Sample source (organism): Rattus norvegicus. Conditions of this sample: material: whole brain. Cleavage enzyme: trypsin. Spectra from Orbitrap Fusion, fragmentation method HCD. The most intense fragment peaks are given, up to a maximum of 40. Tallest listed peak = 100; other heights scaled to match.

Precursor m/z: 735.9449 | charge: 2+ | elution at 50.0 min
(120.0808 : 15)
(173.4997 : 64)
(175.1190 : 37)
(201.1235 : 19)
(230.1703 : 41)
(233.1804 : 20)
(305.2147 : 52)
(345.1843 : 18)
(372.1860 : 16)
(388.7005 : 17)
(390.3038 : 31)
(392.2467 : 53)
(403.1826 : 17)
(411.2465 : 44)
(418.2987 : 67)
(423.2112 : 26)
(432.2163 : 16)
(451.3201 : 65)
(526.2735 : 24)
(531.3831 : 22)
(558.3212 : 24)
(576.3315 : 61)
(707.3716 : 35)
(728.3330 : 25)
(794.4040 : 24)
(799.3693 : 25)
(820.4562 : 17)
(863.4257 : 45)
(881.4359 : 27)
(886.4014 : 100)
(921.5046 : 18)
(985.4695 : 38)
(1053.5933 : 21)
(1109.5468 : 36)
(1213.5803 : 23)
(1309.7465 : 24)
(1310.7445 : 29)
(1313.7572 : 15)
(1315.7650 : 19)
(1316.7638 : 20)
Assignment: (+304.21)-ILC(+57.02)ETVK(+304.21), probability 0.98
Modified residues: a TMTpro tag on the N-terminus, carbamidomethylation on C3 and a TMTpro tag on K7
Calculated monoisotopic mass: 1469.8773 Da
Error: -1.4 ppm
Share of listed intensity explained: 23%
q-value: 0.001
Residues the ladder does not order: C3-E4
Ions assigned: 451.3201 is y1, 1053.5933 is y6, 418.2987 is b1, 531.3831 is b2, 820.4562 is b4, 921.5046 is b5, 390.3038 is a1, 305.2147 is cleaved tag
Probable co-eluting peptide: (+304.21)-SPSMSSIDLVSASDDVHR [z=3] - 175.1190 is y1, 411.2465 is y3, 526.2735 is y4, 576.3315 is b3, 707.3716 is b4, 728.3330 is y6, 794.4040 is b5, 799.3693 is y7, 881.4359 is b6, 886.4014 is y8, 985.4695 is y9, 1109.5468 is b8, 1213.5803 is y11